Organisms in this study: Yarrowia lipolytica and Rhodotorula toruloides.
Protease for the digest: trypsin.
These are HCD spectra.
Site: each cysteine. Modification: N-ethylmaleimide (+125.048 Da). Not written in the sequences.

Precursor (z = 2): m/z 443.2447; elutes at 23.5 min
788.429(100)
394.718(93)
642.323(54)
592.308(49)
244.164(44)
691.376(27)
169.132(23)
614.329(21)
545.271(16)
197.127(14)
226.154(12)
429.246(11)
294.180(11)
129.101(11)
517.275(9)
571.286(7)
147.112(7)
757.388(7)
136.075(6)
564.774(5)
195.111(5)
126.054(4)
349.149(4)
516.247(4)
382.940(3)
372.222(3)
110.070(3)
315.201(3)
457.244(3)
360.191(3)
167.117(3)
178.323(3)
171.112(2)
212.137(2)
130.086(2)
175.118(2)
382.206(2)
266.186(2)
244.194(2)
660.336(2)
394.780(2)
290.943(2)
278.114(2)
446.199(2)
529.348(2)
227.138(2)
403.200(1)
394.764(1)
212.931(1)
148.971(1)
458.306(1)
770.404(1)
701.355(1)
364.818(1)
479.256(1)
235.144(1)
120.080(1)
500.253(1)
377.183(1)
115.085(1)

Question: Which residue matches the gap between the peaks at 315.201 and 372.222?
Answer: The observed gap, 57.021, agrees with the residue mass of glycine (G), 57.021.

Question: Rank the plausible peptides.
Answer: PPVYGGAPK, almost certain

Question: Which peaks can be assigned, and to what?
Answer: 129.101 -> y1-H2O; 130.086 -> y1-NH3; 136.075 -> imm. Y; 147.112 -> y1; 167.117 -> a2; 169.132 -> internal-PV-CO; 195.111 -> b2; 197.127 -> internal-PV; 226.154 -> y2-H2O; 227.138 -> y2-NH3; 244.164 -> y2; 266.186 -> a3; 278.114 -> internal-YGG; 294.180 -> b3; 315.201 -> y3; 349.149 -> internal-YGGA; 360.191 -> internal-PVY; 372.222 -> y4; 377.183 -> internal-VYGG; 394.718 -> y8^2; 429.246 -> y5; 457.244 -> b4; 545.271 -> internal-PVYGGA; 571.286 -> b6; 592.308 -> y6; 614.329 -> a7; 642.323 -> b7; 691.376 -> y7; 788.429 -> y8

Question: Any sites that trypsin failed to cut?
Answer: It has none.

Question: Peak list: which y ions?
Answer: y1, y2, y3, y4, y5, y6, y7 and y8.

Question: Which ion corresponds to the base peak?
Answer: m/z 788.429: y8, the last 8 residues (PVYGGAPK), charge 1+.